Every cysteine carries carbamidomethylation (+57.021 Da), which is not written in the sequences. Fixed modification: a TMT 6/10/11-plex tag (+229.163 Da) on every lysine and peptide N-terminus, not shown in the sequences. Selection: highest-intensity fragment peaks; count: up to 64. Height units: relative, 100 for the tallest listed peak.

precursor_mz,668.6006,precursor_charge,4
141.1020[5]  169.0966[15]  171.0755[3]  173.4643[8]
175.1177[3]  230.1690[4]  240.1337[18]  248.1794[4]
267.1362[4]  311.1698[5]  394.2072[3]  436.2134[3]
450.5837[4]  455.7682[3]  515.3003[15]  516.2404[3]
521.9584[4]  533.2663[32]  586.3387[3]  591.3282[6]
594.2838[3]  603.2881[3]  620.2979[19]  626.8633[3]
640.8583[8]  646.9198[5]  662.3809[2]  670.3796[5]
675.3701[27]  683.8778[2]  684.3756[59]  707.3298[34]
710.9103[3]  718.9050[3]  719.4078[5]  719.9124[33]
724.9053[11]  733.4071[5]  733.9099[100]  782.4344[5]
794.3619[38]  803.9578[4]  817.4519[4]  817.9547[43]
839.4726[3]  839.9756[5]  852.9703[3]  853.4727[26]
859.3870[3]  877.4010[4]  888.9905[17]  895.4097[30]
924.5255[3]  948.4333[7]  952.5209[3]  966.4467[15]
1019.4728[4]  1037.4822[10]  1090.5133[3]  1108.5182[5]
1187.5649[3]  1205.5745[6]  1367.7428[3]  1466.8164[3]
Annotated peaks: y1 at 175.1177; y4 at 436.2134; y5 at 533.2663; y5^2 at 267.1362; y6 at 620.2979; y7 at 707.3298; y8 at 794.3619; y9 at 895.4097; y10 at 966.4467; y11 at 1037.4822; y12 at 1108.5182; y13 at 1205.5745; y13^2 at 603.2881; b3 at 515.3003; b4 at 586.3387; b7^2 at 455.7682; b10^2 at 591.3282; b11^2 at 640.8583; b12 at 1367.7428; b12^2 at 684.3756; b13 at 1466.8164; b13^2 at 733.9099; b14^2 at 782.4344; b15^2 at 817.9547; b16^2 at 853.4727; b17^2 at 888.9905; y5-NH3 at 516.2404; y9-H2O at 877.4010; y10-H2O at 948.4333; y11-H2O at 1019.4728; y12-H2O at 1090.5133; y13-H2O at 1187.5649; y13-H2O^2 at 594.2838; b12-H2O^2 at 675.3701; b13-H2O^2 at 724.9053; int AP-CO at 141.1020; int AP at 169.0966; int APA at 240.1337; int PAAA at 311.1698; cleaved tag at 230.1690
Putative peptide: LGDAPARPSSVSVPAAATSSSPSSSR, 99%
Calculated mass: 2670.3776 Da; Precursor error: -1.6 ppm; Bond coverage: 17 of 25; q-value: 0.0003; Source protein: Uncharacterized protein (CTHT_0009570, G0S0C9); Neutral mass: 2670.373 Da; Order not shown by the fragments: L1-D3, P5-R7, P8-S10

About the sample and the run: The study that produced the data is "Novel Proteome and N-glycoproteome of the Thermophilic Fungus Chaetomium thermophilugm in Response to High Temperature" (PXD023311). The biological material was derived from Thermochaetoides thermophila. Sample details: strain: CGMCC 3.17990; material: mycelium; medium: CCM medium; time: 3 days growth; temperature: 30, 50 and 55 °C mixed in one TMT set; fraction: 17. The peptides come from proteins digested with trypsin. The instrument in this experiment was Q Exactive Plus; ions were fragmented by HCD.